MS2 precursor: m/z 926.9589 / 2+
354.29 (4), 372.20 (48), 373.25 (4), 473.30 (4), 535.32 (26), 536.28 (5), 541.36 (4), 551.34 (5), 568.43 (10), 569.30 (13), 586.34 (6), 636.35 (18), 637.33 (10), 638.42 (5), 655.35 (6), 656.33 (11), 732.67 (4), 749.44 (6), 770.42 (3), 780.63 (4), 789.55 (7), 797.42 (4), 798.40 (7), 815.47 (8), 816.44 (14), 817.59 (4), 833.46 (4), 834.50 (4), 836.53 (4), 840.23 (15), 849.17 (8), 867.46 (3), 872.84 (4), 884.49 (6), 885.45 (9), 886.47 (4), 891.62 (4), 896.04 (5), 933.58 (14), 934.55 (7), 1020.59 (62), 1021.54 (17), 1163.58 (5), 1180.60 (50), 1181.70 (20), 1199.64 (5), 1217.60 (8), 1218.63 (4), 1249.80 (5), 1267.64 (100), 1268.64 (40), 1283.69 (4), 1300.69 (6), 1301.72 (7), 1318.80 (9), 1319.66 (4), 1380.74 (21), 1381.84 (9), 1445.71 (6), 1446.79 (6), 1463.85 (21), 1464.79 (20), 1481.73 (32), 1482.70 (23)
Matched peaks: 535.32 y4; 636.35 y5; 749.44 y6; 836.53 y7; 933.58 y8; 1020.59 y9; 1180.60 y10; 1267.64 y11; 1380.74 y12; 1481.73 y13; 798.40 y14^2+; 849.17 y15^2+; 473.30 b5; 586.34 b6; 833.46 b8; 1217.60 b12; 1318.80 b13; 1163.58 y10-NH3; 568.43 b6-H2O; 569.30 b6-NH3; 655.35 b7-H2O; 656.33 b7-NH3; 815.47 b8-H2O; 816.44 b8-NH3; 1199.64 b12-H2O; 1300.69 b13-H2O; 1301.72 b13-NH3; 372.20 b4 or y3; 1463.85 y13-H2O or b14-H2O; 536.28 y4 M+1; 637.33 y5 M+1; 817.59 b8-NH3 M+1; 934.55 y8 M+1; 1021.54 y9 M+1; 1181.70 y10 M+1; 1218.63 b12 M+1; 1268.64 y11 M+1; 1319.66 b13 M+1; 1381.84 y12 M+1; 1482.70 y13 M+1
Interpretation: GVTNTLSC[+57.0215]SPSLTYPQK
Confidence: firm
Runners-up: none in contention
Calculated mass: 1851.9037 Da; Precursor mass error: -0.2 ppm; Bonds covered: 12 of 16; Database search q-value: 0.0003; From protein: Lon protease (lon, Q600B5); Protein positions: 230-246; Taxon: Mesomycoplasma hyopneumoniae; Measured neutral mass: 1851.903 Da; Stretches of unproven order: G1-V2, Y14-K17

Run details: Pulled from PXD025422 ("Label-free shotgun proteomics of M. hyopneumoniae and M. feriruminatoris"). Organisms in this study: Mesomycoplasma hyopneumoniae 232 and Mycoplasma feriruminatoris. Protease: trypsin. Measured on LTQ Orbitrap Velos (CID). The fragment scans are low resolution (about ±0.5 m/z).